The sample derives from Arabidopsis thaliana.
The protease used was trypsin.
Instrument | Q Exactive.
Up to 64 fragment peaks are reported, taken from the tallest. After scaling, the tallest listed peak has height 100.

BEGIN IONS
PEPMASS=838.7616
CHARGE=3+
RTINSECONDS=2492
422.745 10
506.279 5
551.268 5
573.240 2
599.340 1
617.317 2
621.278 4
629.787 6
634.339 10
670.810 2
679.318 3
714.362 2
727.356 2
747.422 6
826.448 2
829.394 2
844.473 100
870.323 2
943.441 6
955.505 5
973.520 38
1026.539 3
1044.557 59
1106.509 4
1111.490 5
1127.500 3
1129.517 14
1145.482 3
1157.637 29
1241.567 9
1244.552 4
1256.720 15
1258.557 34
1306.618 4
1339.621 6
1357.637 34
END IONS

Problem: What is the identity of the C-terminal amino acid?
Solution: Arginine [R].

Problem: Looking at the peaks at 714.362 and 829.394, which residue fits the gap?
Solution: Difference 115.032, in line with aspartate (D) (residue mass 115.027).

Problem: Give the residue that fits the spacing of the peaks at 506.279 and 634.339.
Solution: gap=128.060; residue=glutamine (Q); residue mass=128.059

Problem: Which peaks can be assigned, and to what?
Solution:
m/z 422.745: y7++
m/z 506.279: y4+
m/z 599.340: b5+
m/z 617.317: y5-NH3+
m/z 621.278: b10-NH3++
m/z 629.787: b10++
m/z 634.339: y5+
m/z 670.810: b11-NH3++
m/z 679.318: b11++
m/z 714.362: b6+
m/z 727.356: b12-NH3++
m/z 747.422: y6+
m/z 826.448: y7-H2O+
m/z 829.394: b7+
m/z 844.473: y7+
m/z 943.441: b8+
m/z 955.505: y8-H2O+
m/z 973.520: y8+
m/z 1026.539: y9-H2O+
m/z 1044.557: y9+
m/z 1111.490: b9-H2O+
m/z 1129.517: b9+
m/z 1157.637: y10+
m/z 1256.720: y11+
m/z 1258.557: b10+
m/z 1339.621: b11-H2O+
m/z 1357.637: b11+

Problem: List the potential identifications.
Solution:
  LKEDLDDNWEVLAEPIQTVMR, firm, 99%

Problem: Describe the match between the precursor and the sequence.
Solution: The error is +6.3 ppm, given a calculated m/z of 838.7563.

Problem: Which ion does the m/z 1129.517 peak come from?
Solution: At m/z 1129.517: b9+, corresponding to the first 9 residues (LKEDLDDNW), charge 1+.